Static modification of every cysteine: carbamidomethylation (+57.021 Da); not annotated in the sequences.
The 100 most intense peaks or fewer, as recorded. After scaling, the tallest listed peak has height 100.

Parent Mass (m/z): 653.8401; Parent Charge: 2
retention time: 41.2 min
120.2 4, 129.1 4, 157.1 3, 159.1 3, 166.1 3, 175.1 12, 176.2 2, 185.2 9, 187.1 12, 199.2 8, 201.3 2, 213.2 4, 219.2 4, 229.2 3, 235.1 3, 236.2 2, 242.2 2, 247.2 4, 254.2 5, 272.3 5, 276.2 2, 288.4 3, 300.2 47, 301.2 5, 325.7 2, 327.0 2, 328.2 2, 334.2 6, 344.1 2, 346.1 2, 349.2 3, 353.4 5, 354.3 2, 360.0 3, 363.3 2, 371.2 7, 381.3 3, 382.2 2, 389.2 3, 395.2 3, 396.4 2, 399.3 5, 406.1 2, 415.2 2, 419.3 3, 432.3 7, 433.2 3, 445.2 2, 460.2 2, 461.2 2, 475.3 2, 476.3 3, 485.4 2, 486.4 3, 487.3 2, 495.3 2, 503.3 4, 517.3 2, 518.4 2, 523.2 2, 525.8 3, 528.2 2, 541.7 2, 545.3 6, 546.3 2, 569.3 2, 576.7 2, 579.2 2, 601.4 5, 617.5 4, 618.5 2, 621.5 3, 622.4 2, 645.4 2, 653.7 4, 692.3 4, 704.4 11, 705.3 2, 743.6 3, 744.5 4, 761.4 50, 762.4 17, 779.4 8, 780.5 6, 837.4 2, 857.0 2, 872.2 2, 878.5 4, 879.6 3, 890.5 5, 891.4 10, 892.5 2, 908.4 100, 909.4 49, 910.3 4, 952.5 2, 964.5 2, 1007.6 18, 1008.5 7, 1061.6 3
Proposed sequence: ADLVFGSNSQLR (0.99)
Modifications: none
Bonds covered: 9 of 11
Annotation:
imm. F	120.2
y1-H2O+	157.1
a2+	159.1
y1+	175.1
b2+	187.1
b3+	300.2
a4+	371.2
y4+	503.3
b5+	546.3
y5+	617.5
y6+	704.4
y6+ 13C	705.3
y7+	761.4
y7+ 13C	762.4
y8-H2O+	890.5
b9+	891.4
b9+ 13C	892.5
y8+	908.4
y8+ 13C	909.4
y9+	1007.6
y9+ 13C	1008.5

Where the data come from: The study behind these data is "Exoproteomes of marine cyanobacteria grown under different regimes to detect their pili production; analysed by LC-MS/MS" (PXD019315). The sample is from Synechococcus sp. Experimental condition: strain: WH7803; genotype: wild type; medium: ASW medium. enzyme=trypsin. Peptides were fragmented with HCD and the spectra were recorded on Orbitrap Fusion. Fragment masses are of low resolution, good to about 0.5 m/z.